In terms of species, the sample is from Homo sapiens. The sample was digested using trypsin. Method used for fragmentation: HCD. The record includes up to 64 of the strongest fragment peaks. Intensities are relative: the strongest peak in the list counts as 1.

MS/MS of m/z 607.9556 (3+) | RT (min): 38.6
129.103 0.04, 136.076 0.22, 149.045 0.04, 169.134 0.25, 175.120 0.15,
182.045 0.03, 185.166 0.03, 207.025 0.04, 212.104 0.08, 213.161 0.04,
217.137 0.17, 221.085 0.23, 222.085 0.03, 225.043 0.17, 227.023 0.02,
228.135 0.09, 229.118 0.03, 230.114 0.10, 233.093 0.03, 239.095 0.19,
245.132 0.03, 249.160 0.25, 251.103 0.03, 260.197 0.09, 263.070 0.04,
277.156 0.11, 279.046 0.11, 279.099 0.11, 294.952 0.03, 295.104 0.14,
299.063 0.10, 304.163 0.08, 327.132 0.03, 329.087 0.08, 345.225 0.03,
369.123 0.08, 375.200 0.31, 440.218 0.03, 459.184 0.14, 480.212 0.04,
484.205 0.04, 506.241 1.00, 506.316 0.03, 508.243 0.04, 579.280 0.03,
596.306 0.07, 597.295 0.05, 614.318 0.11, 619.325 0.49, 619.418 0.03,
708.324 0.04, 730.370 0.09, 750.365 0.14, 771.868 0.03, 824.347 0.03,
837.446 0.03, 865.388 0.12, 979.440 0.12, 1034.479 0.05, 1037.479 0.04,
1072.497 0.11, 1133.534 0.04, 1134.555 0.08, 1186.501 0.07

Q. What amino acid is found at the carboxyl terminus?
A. Arginine (R)

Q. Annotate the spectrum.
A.
175.120 y1
304.163 y2
375.200 y3
506.241 y4
619.325 y5
750.365 y6
865.388 y7
979.440 y8
228.135 b2
614.318 b6
1072.497 b10
596.306 b6-H2O
597.295 b6-NH3
1186.501 b11-NH3
212.104 int TQ-H2O
217.137 int MI-CO
229.118 int EV
230.114 int TQ
245.132 int MI
459.184 int TQND

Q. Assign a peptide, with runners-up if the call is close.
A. INGTEVTQNDMIMAER
Reliability: firm, 99%

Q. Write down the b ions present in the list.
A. b2, b6 and b10.

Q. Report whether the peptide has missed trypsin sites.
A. No, none.